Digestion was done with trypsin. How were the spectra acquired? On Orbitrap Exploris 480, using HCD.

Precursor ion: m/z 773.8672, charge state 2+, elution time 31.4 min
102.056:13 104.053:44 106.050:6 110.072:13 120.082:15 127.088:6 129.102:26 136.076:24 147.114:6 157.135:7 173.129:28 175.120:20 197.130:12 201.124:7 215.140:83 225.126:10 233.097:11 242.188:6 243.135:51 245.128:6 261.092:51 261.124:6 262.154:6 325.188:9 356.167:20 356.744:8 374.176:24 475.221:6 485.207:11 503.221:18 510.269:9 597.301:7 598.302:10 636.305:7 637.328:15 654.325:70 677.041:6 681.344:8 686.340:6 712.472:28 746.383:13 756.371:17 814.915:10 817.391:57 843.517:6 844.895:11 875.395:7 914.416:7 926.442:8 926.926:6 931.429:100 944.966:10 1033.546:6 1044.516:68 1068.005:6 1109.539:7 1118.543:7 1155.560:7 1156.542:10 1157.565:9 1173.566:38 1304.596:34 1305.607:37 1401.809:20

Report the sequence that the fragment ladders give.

Precursor: m/z 773.8672; charge: 2+; neutral mass: 1545.720 Da.

y ions in order from the C-terminus, measured from water plus a proton (19.018):
y1 175.120: +156.102 = R
y2 262.154: +87.034 = S
y4 510.269: +248.115 = a gap consistent with F + T
y5 597.301: +87.032 = S
y6 654.325: +57.024 = G
y7 817.391: +163.066 = Y
y8 931.429: +114.038 = N
y9 1044.516: +113.087 = L/I
y10 1173.566: +129.050 = E
y11 1304.596: +131.030 = M
Last y -> MH+ (whole peptide): 242.13 = a gap consistent with E + L/I, or K + N

b series (read from the N-terminus; start 1.007, a proton):
b2 243.135: +242.128 = a gap consistent with E + L/I, or K + N
b3 374.176: +131.041 = M
b4 503.221: +129.045 = E

These steps get as far as {242.128}MELNYGS{248.115}SR, leaving the gaps open. Each L may be isoleucine.

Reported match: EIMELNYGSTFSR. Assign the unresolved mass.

The gap of 242.128 is EI, calculated 242.127.
The gap of 248.115 is TF, calculated 248.116.
Peptide mass: 1545.713 Da (calculated).

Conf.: almost certain
Marked peaks:
m/z 102.056: a(1)
m/z 104.053: M immonium
m/z 120.082: F immonium
m/z 136.076: Y immonium
m/z 175.120: y(1)
m/z 215.140: a(2)
m/z 225.126: b(2)-18
m/z 233.097: internal-ME-28
m/z 243.135: b(2)
m/z 245.128: y(2)-17
m/z 261.092: internal-ME
m/z 262.154: y(2)
m/z 356.167: b(3)-18
m/z 374.176: b(3)
m/z 475.221: a(4)
m/z 485.207: b(4)-18
m/z 503.221: b(4)
m/z 510.269: y(4)
m/z 597.301: y(5)
m/z 598.302: b(5)-18
m/z 636.305: y(6)-18
m/z 654.325: y(6)
m/z 817.391: y(7)
m/z 875.395: b(7)-18
m/z 914.416: y(8)-17
m/z 931.429: y(8)
m/z 1044.516: y(9)
m/z 1155.560: y(10)-18
m/z 1156.542: y(10)-17
m/z 1173.566: y(10)
m/z 1304.596: y(11)
m/z 1305.607: y(11)+i